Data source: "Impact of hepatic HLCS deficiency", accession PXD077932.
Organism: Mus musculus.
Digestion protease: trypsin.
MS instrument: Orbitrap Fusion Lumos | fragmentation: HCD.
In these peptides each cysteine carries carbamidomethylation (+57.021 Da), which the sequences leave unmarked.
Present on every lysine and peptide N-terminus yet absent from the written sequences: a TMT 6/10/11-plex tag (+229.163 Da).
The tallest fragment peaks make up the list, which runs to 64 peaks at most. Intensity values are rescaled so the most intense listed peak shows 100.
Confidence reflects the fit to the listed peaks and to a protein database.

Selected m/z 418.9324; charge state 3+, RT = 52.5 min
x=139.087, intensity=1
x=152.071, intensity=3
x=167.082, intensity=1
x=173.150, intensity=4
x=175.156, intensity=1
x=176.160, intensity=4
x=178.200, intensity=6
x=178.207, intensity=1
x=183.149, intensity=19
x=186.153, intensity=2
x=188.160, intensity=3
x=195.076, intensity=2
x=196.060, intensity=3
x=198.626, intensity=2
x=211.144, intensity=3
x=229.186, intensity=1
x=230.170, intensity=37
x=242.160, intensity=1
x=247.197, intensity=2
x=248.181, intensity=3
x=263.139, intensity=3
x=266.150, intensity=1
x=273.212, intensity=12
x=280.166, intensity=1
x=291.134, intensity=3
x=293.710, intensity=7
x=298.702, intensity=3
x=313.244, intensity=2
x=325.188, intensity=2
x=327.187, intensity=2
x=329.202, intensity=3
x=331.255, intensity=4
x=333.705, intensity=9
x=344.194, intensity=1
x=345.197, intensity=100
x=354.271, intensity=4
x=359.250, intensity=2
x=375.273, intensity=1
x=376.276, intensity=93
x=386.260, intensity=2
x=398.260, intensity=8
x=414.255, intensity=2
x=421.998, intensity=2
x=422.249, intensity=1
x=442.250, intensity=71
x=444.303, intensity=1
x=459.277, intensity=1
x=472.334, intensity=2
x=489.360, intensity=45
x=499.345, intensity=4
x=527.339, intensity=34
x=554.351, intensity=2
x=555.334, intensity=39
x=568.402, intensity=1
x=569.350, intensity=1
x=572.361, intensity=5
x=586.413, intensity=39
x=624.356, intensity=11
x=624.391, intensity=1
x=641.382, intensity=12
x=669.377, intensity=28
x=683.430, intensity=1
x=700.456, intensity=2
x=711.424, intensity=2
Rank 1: DPLNPIK [almost certain]
Modified residues: only the fixed ones
Backbone bonds with an ion: 6 of 6
From protein: Inorganic pyrophosphatase (Ppa1, Q9D819)
Protein's organism: Mus musculus
Order not shown by the fragments: none
Assignments:
x=139.087, intensity=1, ion=n/a
x=152.071, intensity=3, ion=n/a
x=167.082, intensity=1, ion=n/a
x=173.150, intensity=4, ion=n/a
x=175.156, intensity=1, ion=n/a
x=176.160, intensity=4, ion=n/a
x=178.200, intensity=6, ion=n/a
x=178.207, intensity=1, ion=n/a
x=183.149, intensity=19, ion=PL-CO internal
x=186.153, intensity=2, ion=n/a
x=188.160, intensity=3, ion=n/a
x=195.076, intensity=2, ion=n/a
x=196.060, intensity=3, ion=n/a
x=198.626, intensity=2, ion=n/a
x=211.144, intensity=3, ion=PL internal
x=229.186, intensity=1, ion=n/a
x=230.170, intensity=37, ion=cleaved tag
x=242.160, intensity=1, ion=n/a
x=247.197, intensity=2, ion=n/a
x=248.181, intensity=3, ion=n/a
x=263.139, intensity=3, ion=n/a
x=266.150, intensity=1, ion=n/a
x=273.212, intensity=12, ion=n/a
x=280.166, intensity=1, ion=n/a
x=291.134, intensity=3, ion=n/a
x=293.710, intensity=7, ion=y3 2+
x=298.702, intensity=3, ion=n/a
x=313.244, intensity=2, ion=n/a
x=325.188, intensity=2, ion=PLN internal
x=327.187, intensity=2, ion=n/a
x=329.202, intensity=3, ion=n/a
x=331.255, intensity=4, ion=n/a
x=333.705, intensity=9, ion=n/a
x=344.194, intensity=1, ion=n/a
x=345.197, intensity=100, ion=b1
x=354.271, intensity=4, ion=n/a
x=359.250, intensity=2, ion=y1-NH3
x=375.273, intensity=1, ion=n/a
x=376.276, intensity=93, ion=y1
x=386.260, intensity=2, ion=n/a
x=398.260, intensity=8, ion=n/a
x=414.255, intensity=2, ion=a2
x=421.998, intensity=2, ion=n/a
x=422.249, intensity=1, ion=n/a
x=442.250, intensity=71, ion=b2
x=444.303, intensity=1, ion=n/a
x=459.277, intensity=1, ion=n/a
x=472.334, intensity=2, ion=y2-NH3
x=489.360, intensity=45, ion=y2
x=499.345, intensity=4, ion=n/a
x=527.339, intensity=34, ion=a3
x=554.351, intensity=2, ion=n/a
x=555.334, intensity=39, ion=b3
x=568.402, intensity=1, ion=y3-H2O
x=569.350, intensity=1, ion=n/a
x=572.361, intensity=5, ion=n/a
x=586.413, intensity=39, ion=y3
x=624.356, intensity=11, ion=n/a
x=624.391, intensity=1, ion=n/a
x=641.382, intensity=12, ion=a4
x=669.377, intensity=28, ion=b4
x=683.430, intensity=1, ion=y4-NH3
x=700.456, intensity=2, ion=y4
x=711.424, intensity=2, ion=n/a